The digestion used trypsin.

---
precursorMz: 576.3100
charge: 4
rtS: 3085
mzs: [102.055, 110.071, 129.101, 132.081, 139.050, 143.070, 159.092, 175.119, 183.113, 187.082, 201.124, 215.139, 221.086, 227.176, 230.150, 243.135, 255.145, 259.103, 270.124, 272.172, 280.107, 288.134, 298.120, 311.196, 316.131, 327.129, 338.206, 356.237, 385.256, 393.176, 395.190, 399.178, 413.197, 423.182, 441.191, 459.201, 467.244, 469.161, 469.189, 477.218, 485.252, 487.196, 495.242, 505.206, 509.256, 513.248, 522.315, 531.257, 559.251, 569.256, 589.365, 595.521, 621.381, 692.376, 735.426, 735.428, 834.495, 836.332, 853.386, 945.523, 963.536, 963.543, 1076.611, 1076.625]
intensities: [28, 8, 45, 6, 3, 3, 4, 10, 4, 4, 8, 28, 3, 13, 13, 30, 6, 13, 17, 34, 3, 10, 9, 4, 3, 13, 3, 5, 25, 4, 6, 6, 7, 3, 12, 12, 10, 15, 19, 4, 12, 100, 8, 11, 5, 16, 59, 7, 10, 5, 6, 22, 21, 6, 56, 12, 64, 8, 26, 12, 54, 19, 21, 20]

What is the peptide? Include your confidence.
1. EWTKPDNLELLEVNVHLPR, high, 99%

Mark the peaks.
a1 = 102.055, H immonium = 110.071, W immonium = 159.092, y1 = 175.119, int LE-CO = 215.139, int LL = 227.176, int TK = 230.150, int LE = 243.135, y2-NH3 = 255.145, y2 = 272.172, a2 = 288.134, b2-H2O = 298.120, y5(2+) = 311.196, b2 = 316.131, int PDN = 327.129, y3 = 385.256, y4 = 522.315, int PDNLE = 569.256, y5 = 621.381, y6 = 735.426, y7 = 834.495, b7-H2O = 853.386, y8-H2O = 945.523, y8 = 963.536, y9 = 1076.625